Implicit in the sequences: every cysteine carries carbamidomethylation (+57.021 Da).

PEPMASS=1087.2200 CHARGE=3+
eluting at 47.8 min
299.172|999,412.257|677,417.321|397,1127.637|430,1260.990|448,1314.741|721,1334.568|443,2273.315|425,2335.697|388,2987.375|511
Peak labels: y12 1314.741, b3 299.172, b4 412.257
Peptide matches: {"NAIIIDYNDIFNDFNYPSPVNNSVILFK": "weak"}
Measured neutral mass: 3258.638 Da

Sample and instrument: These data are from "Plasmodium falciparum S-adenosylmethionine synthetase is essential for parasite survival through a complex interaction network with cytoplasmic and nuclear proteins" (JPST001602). For digestion, trypsin was used. Fragmentation used: HCD.